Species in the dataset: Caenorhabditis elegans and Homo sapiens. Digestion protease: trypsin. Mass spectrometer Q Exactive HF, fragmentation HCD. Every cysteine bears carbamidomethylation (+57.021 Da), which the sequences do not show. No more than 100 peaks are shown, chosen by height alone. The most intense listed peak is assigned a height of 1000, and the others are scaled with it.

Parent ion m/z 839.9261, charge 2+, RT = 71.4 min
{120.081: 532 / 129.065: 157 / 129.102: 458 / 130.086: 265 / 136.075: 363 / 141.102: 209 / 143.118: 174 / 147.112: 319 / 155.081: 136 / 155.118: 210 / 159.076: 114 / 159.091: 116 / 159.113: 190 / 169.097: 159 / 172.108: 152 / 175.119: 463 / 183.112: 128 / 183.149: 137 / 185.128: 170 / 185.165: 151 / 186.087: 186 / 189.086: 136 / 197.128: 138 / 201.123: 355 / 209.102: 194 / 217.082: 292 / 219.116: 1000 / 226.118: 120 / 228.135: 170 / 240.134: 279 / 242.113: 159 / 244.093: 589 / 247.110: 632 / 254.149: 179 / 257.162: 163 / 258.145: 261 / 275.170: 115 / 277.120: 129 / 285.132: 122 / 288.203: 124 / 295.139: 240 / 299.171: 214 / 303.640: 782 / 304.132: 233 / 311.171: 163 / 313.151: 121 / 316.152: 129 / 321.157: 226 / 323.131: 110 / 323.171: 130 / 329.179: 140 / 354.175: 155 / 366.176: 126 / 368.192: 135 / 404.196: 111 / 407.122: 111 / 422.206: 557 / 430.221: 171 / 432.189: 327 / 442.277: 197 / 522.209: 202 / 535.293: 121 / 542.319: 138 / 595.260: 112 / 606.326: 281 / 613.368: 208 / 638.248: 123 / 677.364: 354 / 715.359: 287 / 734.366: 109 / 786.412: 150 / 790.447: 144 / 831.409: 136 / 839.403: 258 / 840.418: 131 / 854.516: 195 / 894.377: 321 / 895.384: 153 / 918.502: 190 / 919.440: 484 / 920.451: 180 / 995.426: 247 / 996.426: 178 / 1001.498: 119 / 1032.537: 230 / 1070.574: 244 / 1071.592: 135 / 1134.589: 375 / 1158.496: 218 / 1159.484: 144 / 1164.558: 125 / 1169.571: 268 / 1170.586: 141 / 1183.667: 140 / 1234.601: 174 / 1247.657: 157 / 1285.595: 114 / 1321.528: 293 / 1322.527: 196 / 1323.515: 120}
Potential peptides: {"M[Oxidation]VGQLSEGAIAAIM[Oxidation]QK": "very high"}
Modified residues: oxidation on M1 and oxidation on M14 | Precursor mass error: -3.2 ppm | Share of listed intensity explained: 35% | Organism: Homo sapiens | Precursor neutral mass: 1677.838 Da | Order not shown by the fragments: M1-V2, S6-E7, G8-A9
Matched peaks:
- 147.112: y1
- 275.170: y2
- 422.206: y3
- 535.293: y4
- 606.326: y5
- 677.364: y6
- 790.447: y7
- 918.502: y9
- 1134.589: y11
- 1247.657: y12
- 247.110: b2
- 304.132: b3
- 432.189: b4
- 129.102: y1-H2O
- 130.086: y1-NH3
- 257.162: y2-H2O
- 258.145: y2-NH3
- 404.196: y3-H2O
- 613.368: y6-CH4SO
- 1070.574: y11-CH4SO
- 1183.667: y12-CH4SO
- 183.112: b2-CH4SO
- 240.134: b3-CH4SO
- 368.192: b4-CH4SO
- 219.116: a2
- 831.409: precursor-NH3++
- 299.171: internal-GQL
- 311.171: internal-QLS-H2O
- 329.179: internal-QLS